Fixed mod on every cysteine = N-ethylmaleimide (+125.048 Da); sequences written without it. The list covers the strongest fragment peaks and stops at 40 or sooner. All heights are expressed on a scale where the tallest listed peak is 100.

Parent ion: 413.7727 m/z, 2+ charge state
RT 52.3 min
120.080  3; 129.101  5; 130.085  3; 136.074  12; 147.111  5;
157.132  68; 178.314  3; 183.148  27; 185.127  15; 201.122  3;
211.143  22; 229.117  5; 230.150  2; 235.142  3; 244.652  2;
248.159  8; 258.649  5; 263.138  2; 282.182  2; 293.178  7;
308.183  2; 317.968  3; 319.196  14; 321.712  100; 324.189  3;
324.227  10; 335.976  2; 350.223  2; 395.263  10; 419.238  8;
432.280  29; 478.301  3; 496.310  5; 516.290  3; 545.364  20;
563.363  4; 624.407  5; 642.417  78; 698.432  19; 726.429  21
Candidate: AIPLIATK, probability 99%
Modified residues: none; Error: -1.9 ppm; Intensity explained: 79%; Cleavages seen: 6 of 7; Neutral mass: 825.531 Da; Residues whose order the peaks leave open: A1-I2
Peak identities: y1-H2O (129.101) | y1-NH3 (130.085) | y1 (147.111) | a2 (157.132) | int. IP-CO (183.148) | b2 (185.127) | int. IP (211.143) | y2-H2O (230.150) | y2 (248.159) | b3 (282.182) | y3 (319.196) | y6++ (321.712) | int. IPL (324.227) | b4 (395.263) | y4 (432.280) | int. PLIAT (496.310) | y5 (545.364) | y6-H2O (624.407) | y6 (642.417)

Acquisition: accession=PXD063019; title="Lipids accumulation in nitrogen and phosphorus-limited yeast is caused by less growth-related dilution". The study's record names Yarrowia lipolytica and Rhodotorula toruloides. Conditions of this sample: strain: IFO0880; material: cells; method: label-free data-dependent acquisition, Orbitrap Fusion Lumos. Digest: trypsin. Fragmentation type: HCD.